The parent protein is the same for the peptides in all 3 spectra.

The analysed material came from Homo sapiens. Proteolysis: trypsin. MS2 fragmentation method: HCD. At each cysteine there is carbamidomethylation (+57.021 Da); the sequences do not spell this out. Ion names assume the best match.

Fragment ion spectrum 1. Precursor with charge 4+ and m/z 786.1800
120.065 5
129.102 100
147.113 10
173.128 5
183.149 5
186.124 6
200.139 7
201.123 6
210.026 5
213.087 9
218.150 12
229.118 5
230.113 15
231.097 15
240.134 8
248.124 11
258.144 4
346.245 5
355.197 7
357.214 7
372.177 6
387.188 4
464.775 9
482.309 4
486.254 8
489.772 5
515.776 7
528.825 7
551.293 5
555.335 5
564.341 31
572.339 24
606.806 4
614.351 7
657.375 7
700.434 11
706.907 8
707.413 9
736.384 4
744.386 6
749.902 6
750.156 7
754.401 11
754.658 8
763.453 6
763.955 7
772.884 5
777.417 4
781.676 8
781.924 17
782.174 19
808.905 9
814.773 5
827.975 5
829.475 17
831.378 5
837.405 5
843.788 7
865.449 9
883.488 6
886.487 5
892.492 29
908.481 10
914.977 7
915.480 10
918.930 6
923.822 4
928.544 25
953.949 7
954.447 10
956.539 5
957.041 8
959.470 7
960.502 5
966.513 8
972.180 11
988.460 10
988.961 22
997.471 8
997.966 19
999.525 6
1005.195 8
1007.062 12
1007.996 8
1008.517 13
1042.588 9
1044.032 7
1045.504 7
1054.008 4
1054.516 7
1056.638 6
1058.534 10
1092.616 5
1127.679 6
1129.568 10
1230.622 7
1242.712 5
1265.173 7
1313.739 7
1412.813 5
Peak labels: {"147.113": "y1", "218.150": "y2", "346.245": "y3", "572.339": "y5", "700.434": "y6", "829.475": "y7", "928.544": "y8", "464.775": "y8^2+", "1056.638": "y9", "528.825": "y9^2+", "1127.679": "y10", "564.341": "y10^2+", "1242.712": "y11", "1313.739": "y12", "657.375": "y12^2+", "1412.813": "y13", "706.907": "y13^2+", "763.453": "y14^2+", "827.975": "y15^2+", "892.492": "y16^2+", "956.539": "y17^2+", "1007.062": "y18^2+", "1042.588": "y19^2+", "972.180": "y26^3+", "1005.195": "y27^3+", "357.214": "b3", "486.254": "b4", "614.351": "b5", "959.470": "b8", "1058.534": "b9", "1129.568": "b10", "1230.622": "b11", "744.386": "b13^2+", "808.905": "b14^2+", "865.449": "b15^2+", "914.977": "b16^2+", "129.102": "y1-H2O", "200.139": "y2-H2O", "201.123": "y2-NH3", "555.335": "y10-H2O^2+", "883.488": "y16-H2O^2+", "606.806": "b11-H2O^2+", "781.676": "p-H2O^4+", "781.924": "p-NH3^4+", "229.118": "internal VE", "240.134": "internal EK-H2O", "258.144": "internal EK", "355.197": "internal EKP", "372.177": "internal EEL", "387.188": "internal EEK", "707.413": "y13^2+ isotope", "763.955": "y14^2+ isotope", "782.174": "p-NH3^4+ isotope", "915.480": "b16^2+ isotope", "957.041": "y17^2+ isotope"}
Proposed sequence: KVEEKSEEVATKEELVADAKVEKPEKAK [0.99]

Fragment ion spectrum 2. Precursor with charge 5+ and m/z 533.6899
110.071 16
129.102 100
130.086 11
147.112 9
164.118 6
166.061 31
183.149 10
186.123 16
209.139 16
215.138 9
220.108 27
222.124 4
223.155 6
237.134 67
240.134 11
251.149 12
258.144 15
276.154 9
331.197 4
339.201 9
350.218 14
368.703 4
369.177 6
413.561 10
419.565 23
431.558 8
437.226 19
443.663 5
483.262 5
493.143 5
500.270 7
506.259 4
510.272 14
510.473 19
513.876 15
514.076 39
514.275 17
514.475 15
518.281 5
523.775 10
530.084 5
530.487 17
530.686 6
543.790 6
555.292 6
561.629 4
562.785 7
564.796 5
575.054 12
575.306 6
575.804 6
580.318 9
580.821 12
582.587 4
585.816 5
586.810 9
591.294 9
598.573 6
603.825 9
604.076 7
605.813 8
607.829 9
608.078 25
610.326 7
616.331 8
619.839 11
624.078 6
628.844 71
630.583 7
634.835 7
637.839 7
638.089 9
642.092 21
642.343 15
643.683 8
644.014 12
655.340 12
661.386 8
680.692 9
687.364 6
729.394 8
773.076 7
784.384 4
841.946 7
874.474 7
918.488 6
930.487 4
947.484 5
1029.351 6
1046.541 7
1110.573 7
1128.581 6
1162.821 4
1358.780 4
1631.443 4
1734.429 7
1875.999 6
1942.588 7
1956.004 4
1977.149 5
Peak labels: {"147.112": "y1", "276.154": "y2", "661.386": "y5", "331.197": "y5^2+", "918.488": "y7", "1046.541": "y8", "523.775": "y8^2+", "580.318": "y9^2+", "628.844": "y10^2+", "419.565": "y10^3+", "643.683": "y16^3+", "729.394": "y18^3+", "513.876": "y21^5+", "237.134": "b2", "350.218": "b3", "240.134": "b4^2+", "368.703": "b6^2+", "129.102": "y1-H2O", "130.086": "y1-NH3", "258.144": "y2-H2O", "619.839": "y10-H2O^2+", "209.139": "a2", "530.084": "p-H2O^5+", "339.201": "internal PLQ", "500.270": "internal LEKE", "110.071": "immonium H", "514.076": "y21^5+ isotope", "514.275": "y21^5+ 2nd isotope", "514.475": "y21^5+ 3rd isotope", "580.821": "y9^2+ isotope", "644.014": "y16^3+ isotope"}
Proposed sequence: VHLEKETKEEGKPLQQEKEKEK [0.99]

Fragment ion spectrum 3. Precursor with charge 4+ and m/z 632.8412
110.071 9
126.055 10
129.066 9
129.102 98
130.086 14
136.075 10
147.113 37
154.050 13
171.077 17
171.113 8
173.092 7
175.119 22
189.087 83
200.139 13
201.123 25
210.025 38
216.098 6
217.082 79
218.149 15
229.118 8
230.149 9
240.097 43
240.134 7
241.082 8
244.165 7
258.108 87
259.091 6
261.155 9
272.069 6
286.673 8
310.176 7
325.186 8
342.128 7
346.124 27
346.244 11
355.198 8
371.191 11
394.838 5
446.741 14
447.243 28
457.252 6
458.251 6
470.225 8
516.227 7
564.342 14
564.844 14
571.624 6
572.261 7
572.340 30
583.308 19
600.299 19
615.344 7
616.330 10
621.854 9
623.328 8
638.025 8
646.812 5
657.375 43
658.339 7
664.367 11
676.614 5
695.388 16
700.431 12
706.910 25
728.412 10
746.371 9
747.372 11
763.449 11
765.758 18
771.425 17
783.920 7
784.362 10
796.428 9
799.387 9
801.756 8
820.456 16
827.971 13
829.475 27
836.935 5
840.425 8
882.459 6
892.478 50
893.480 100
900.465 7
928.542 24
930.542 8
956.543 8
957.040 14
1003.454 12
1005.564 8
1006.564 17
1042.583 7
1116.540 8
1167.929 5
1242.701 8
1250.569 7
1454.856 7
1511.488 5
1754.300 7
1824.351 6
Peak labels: {"147.113": "y1", "218.149": "y2", "346.244": "y3", "572.340": "y5", "286.673": "y5^2+", "700.431": "y6", "829.475": "y7", "928.542": "y8", "564.342": "y10^2+", "1242.701": "y11", "621.854": "y11^2+", "657.375": "y12^2+", "706.910": "y13^2+", "763.449": "y14^2+", "827.971": "y15^2+", "956.543": "y17^2+", "638.025": "y17^3+", "1042.583": "y19^2+", "695.388": "y19^3+", "728.412": "y20^3+", "771.425": "y21^3+", "217.082": "b2", "346.124": "b3", "516.227": "b5", "1003.454": "b9", "1116.540": "b10", "129.102": "y1-H2O", "130.086": "y1-NH3", "200.139": "y2-H2O", "201.123": "y2-NH3", "189.087": "a2", "171.113": "internal VA", "173.092": "internal AT", "229.118": "internal EV", "230.149": "internal TK", "241.082": "internal EE-H2O", "258.108": "internal ADA", "259.091": "internal EE", "355.198": "internal EKP", "564.844": "y10^2+ isotope", "957.040": "y17^2+ isotope"}
Proposed sequence: SEEVATKEELVADAKVEKPEKAK [0.99]

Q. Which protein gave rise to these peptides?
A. Neurofilament medium polypeptide (NEFM, P07197).

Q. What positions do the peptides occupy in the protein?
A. KVEEKSEEVATKEELVADAKVEKPEKAK (587-614), SEEVATKEELVADAKVEKPEKAK (592-614), VHLEKETKEEGKPLQQEKEKEK (755-776).

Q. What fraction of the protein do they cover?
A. That is 50 of 916 residues, so 5%.